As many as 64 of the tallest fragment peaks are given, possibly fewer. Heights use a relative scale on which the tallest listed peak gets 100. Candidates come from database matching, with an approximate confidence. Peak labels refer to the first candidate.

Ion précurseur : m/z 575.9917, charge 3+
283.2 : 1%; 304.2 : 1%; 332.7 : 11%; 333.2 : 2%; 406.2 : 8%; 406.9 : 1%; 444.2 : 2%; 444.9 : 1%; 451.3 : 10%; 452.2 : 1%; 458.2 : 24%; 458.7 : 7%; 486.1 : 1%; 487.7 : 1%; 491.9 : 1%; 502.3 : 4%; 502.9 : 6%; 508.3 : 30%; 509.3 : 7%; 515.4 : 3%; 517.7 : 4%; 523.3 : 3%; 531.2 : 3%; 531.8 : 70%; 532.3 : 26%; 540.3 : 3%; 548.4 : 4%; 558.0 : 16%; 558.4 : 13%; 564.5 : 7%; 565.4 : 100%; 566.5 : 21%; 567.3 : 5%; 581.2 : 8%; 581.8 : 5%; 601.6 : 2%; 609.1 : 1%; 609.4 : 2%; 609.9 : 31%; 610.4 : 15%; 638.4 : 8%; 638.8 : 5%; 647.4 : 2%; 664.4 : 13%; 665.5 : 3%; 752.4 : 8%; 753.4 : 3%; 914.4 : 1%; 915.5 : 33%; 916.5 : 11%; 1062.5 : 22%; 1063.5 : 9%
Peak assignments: 332.7 is y4^2 | 406.2 is y5^2 | 451.3 is y1 | 452.2 is y1 M+1 | 458.2 is b4^2 | 508.3 is y2 | 509.3 is y2 M+1 | 531.8 is b5^2 | 548.4 is y3-17 | 565.4 is y3 | 566.5 is y3 M+1 | 581.2 is b6^2 | 609.9 is b7^2 | 610.4 is a2 | 638.4 is b2 or b8^2 | 664.4 is y4 | 665.5 is y4 M+1 | 752.4 is b3 | 753.4 is b3 M+1 | 915.5 is b4 | 916.5 is b4 M+1 | 1062.5 is b5 | 1063.5 is b5 M+1
Best hit: [+304.2071]-FWNYFVGGK[+304.2071]
Chance of being right: 99%
Other contenders: nothing close
Modified residues: a TMTpro tag on the N-terminus and a TMTpro tag on K9 | Chemical formula: C73[13C]14H122N14[15N]4O18 | Calculated monoisotopic mass: 1724.9536 Da | Precursor mass error: -0.2 ppm | Matched intensity: 77% | Cleavages seen: 6 of 8 | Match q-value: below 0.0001 | Protein match: S-adenosyl methyltransferase (KY5_6583c, A0A291QIR1) | Neutral mass: 1724.953 Da | Order not shown by the fragments: F1-N3

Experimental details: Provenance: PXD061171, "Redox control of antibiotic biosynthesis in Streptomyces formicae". The origin of the sample is Streptomyces formicae. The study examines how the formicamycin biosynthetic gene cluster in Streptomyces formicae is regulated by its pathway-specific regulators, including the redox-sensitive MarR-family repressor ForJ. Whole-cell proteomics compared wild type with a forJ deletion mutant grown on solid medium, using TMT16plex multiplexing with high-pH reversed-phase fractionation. For digestion, trypsin was used. Note that the data were acquired on Orbitrap Eclipse with CID fragmentation. Fragment m/z values are accurate only to about 0.5.